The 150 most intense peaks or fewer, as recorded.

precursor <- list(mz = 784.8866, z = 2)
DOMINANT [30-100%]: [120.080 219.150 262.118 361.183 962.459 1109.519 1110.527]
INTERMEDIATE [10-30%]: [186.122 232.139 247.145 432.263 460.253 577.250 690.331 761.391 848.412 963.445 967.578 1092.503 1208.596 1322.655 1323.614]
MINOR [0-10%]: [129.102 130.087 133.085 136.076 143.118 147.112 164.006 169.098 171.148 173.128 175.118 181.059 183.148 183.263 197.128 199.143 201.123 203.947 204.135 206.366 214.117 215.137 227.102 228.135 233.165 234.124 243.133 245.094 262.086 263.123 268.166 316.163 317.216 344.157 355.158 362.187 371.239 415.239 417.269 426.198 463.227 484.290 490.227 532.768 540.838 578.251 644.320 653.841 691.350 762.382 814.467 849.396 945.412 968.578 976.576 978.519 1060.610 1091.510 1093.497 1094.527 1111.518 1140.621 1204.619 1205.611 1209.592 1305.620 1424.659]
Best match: VFNVFNSAISEEGR
Confidence: 99%
Molecular formula: C69H105N19O23
Backbone bonds with an ion: 12 of 13
Protein match: Chromatin structure-remodeling complex protein RSC3 (RSC3, Q06639)
Organism: Saccharomyces cerevisiae
Assignments: 120.080 imm(F); 173.128 int(IS-CO); 175.118 y1; 186.122 int(NV-CO); 201.123 int(IS); 214.117 int(NV); 219.150 a2; 232.139 y2; 234.124 int(FN-CO); 247.145 b2; 262.118 int(FN); 263.123 int(FN) 13C; 344.157 b3-NH3; 361.183 b3; 362.187 b3 13C; 432.263 a4; 460.253 b4; 490.227 y4; 577.250 y5; 578.251 y5 13C; 690.331 y6; 761.391 y7; 848.412 y8; 945.412 y9-NH3; 962.459 y9; 1091.510 y10-H2O; 1092.503 y10-NH3; 1093.497 y10-NH3 13C; 1109.519 y10; 1110.527 y10 13C; 1208.596 b11; 1209.592 b11 13C; 1305.620 y12-NH3; 1322.655 y12

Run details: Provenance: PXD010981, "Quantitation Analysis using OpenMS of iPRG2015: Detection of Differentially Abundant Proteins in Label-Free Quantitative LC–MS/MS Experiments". The sample analysed here came from Saccharomyces cerevisiae. Benchmark study testing how statistical analysis affects the detection of differentially abundant proteins in label-free LC-MS/MS. Four samples with a constant yeast tryptic digest background were spiked with six proteins at different known amounts, and each sample was analysed in three acquisitions. This project holds the OpenMS analysis exported to mzTab. Sample details: strain: S288c (ATCC 204508); material: tryptic digest of whole cells with spiked-in protein digests; spike-in mixture: sample 1. The sample was digested using trypsin. Setup: Q Exactive, HCD.